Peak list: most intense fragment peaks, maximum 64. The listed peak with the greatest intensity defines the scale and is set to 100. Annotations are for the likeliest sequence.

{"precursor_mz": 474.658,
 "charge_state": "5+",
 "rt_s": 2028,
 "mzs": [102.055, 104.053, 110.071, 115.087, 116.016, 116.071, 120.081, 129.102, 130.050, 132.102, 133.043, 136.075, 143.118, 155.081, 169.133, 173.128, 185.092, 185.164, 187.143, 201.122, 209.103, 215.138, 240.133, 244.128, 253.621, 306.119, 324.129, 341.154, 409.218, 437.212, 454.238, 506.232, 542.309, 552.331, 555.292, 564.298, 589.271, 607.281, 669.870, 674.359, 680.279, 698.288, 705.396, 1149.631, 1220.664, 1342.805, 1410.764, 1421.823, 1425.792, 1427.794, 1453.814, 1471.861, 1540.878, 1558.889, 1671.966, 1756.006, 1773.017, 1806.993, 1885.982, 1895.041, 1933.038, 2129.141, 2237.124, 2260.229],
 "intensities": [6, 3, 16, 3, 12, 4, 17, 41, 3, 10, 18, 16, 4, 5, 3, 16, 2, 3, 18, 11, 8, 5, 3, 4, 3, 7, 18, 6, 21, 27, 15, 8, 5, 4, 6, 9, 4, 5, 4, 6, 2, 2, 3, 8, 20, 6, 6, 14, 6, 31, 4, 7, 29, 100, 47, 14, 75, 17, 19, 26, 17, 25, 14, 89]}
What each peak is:
| m/z | ion |
|---|---|
| 132.102 | y1 |
| 1342.805 | y11 |
| 1471.861 | y12 |
| 1558.889 | y13 |
| 1671.966 | y14 |
| 1773.017 | y15 |
| 1933.038 | y16 |
| 209.103 | b2 |
| 324.129 | b3 |
| 437.212 | b4 |
| 698.288 | b6 |
| 1540.878 | y13-H2O |
| 1756.006 | y15-NH3 |
| 306.119 | b3-H2O |
| 680.279 | b6-H2O |
| 409.218 | a4 |
| 173.128 | internal-LS-CO |
| 187.143 | internal-TL-CO |
| 201.122 | internal-LS |
| 215.138 | internal-TL |
| 102.055 | E immonium |
| 110.071 | H immonium |
| 133.043 | C(cam) immonium |
Best candidate: HADIC[Carbamidomethyl]TLSEKERQIKKQTAL (probable)
Modified residues: carbamidomethylation on C5
Molecular formula: C100H173N31O33S
Cleavages seen: 9 of 19
Source protein: Albumin (ALB, P02768)
Location: 534-553
Taxon: Homo sapiens
Residues the ladder does not order: H1-A2, K10-A19

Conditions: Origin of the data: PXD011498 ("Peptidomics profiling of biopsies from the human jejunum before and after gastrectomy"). The sample derives from Homo sapiens. These peptides were analyzed without prior protease digestion. Mass spectrometer used: Q Exactive.